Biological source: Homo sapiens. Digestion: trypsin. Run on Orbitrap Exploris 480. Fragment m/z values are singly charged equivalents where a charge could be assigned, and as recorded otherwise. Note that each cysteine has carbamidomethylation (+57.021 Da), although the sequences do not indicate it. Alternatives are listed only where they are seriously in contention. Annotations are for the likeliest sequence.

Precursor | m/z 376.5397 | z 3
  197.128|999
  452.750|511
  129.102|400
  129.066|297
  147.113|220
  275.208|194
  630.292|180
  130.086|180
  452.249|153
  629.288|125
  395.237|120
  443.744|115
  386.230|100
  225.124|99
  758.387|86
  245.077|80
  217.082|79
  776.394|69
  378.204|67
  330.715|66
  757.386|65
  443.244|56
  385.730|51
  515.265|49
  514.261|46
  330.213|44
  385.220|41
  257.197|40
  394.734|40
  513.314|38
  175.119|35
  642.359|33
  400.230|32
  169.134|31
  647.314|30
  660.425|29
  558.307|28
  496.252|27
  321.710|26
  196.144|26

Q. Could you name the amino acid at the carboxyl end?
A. Lysine, K.

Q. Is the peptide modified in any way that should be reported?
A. Yes, modified as follows: cyclisation to pyroglutamate on the N-terminus.

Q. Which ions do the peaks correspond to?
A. 147.11 y1; 275.21 y2; 330.21 y5++; 394.73 y6++; 452.25 y7++; 225.12 b2; 129.10 y1-H2O; 130.09 y1-NH3; 257.20 y2-H2O; 385.73 y6-H2O++; 443.24 y7-H2O++; 197.13 a2; 217.08 int. DE-CO; 245.08 int. DE; 385.22 int. IRD; 400.23 int. RDK; 513.31 int. IRDK; 514.26 int. DEIR

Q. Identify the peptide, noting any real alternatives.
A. (-17.03)-QIDEIRDKK
Est. probability: 99%

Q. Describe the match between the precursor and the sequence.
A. theoretical_mz=376.5400; error=-0.9 ppm.

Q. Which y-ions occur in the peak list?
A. y1, y2, y5, y6 and y7.

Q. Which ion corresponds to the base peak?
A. Identity of m/z 197.128: a2 - the first 2 residues (QI), charge 1+, minus CO.